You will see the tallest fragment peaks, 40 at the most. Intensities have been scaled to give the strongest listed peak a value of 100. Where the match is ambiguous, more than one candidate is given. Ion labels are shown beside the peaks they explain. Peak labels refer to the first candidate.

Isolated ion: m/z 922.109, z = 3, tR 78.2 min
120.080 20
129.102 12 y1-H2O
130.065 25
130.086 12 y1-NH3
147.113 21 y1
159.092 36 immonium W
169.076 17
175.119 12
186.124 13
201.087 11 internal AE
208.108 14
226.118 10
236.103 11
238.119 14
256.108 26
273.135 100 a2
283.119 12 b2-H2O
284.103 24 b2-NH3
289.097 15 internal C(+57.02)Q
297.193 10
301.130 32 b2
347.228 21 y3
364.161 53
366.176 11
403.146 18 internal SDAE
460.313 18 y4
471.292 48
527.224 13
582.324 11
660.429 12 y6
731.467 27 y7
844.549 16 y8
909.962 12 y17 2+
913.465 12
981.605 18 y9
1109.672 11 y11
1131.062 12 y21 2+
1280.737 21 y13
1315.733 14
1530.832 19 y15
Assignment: NWSDAELEC(+57.02)QSYGNGAHLASILSLK selected as M+1 - probable
Mods: carbamidomethylation on C9
Elemental formula: C119H183N33O41S
Cleavages seen: 13 of 24
Protein: Regenerating islet-derived protein 4 (REG4, Q9BYZ8)
Species: Homo sapiens
Neutral mass: 2763.305 Da (M+1 peak)
Residues whose order the peaks leave open: N1-W2, S3-D4, A5-E8, C9-Q10, S11-Y12, G13-N14, G15-A16, S20-I21, S23-L24

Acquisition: Source species: Homo sapiens. Conditions of this sample: clinical group: histologically normal; time: adult; material: colon; extract: basic reversed-phase peptide fractionation; method: basic reversed-phase fractionation, LTQ Orbitrap Elite; fraction: 23. Proteolytic enzyme: trypsin. Spectra were acquired by HCD fragmentation.